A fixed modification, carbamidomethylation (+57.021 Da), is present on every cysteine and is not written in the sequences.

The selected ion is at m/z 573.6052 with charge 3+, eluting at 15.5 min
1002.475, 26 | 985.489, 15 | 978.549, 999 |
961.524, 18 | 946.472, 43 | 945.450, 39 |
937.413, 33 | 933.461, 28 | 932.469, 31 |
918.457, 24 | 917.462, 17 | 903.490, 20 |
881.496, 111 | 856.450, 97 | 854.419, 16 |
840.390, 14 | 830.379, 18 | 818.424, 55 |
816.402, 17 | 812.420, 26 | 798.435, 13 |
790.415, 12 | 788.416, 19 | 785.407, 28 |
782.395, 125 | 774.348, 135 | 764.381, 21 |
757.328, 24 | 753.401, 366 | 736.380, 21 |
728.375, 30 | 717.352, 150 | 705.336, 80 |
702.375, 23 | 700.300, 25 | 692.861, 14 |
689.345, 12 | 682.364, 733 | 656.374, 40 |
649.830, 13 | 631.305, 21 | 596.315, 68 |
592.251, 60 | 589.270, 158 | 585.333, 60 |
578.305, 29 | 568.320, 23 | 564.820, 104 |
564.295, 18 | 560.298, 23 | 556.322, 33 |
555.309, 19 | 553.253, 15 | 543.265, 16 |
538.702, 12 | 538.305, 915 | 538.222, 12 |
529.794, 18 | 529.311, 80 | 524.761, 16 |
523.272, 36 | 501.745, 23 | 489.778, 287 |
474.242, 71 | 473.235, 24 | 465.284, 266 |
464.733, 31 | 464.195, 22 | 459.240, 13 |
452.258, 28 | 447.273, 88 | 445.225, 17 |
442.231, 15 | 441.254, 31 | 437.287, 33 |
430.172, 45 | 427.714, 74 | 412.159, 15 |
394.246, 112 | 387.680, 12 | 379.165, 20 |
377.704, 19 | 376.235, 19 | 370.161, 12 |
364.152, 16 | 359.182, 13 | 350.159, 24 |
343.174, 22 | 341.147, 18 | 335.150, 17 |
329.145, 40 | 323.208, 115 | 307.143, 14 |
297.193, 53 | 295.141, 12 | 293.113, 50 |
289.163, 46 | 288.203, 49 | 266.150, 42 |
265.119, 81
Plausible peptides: {"EGRPGVWYGQNGEGGR": "good, 90%"}
Modified residues: none
Matched intensity: 13%
Bond coverage: 7 of 15
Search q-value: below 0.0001
Protein's organism: Myxococcus xanthus
Measured neutral mass: 1717.794 Da
Stretches of unproven order: E1-R3, P4-V6, N11-E13, G14-R16
Assigned peaks: [(289.16, "y3"), (295.14, "y6++"), (343.17, "b3"), (350.16, "y7-H2O++"), (379.17, "y8-NH3++"), (387.68, "y8++"), (473.24, "b8++"), (501.75, "b9++"), (553.25, "y10-H2O++"), (568.32, "a6"), (578.31, "b6-H2O"), (589.27, "y6"), (596.32, "b6"), (700.30, "y7-NH3"), (757.33, "y8-NH3"), (764.38, "b7-H2O"), (774.35, "y8"), (782.40, "b7"), (917.46, "a8"), (937.41, "y9"), (945.45, "b8"), (1002.48, "b9")]
Another precursor seems to contribute: AEQLLQECR/2 at m/z 573.78, with b3 329.15, y2 335.15, b4 442.23, y3 464.20, y4 592.25, y5 705.34, b7 812.42, y6 818.42

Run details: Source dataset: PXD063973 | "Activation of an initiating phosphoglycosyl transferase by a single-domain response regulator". Derived from Myxococcus xanthus DK 1622. Conditions of this sample: strain: DK1622 background; material: cells. The protease here was trypsin. These are HCD spectra acquired on Orbitrap Exploris 480.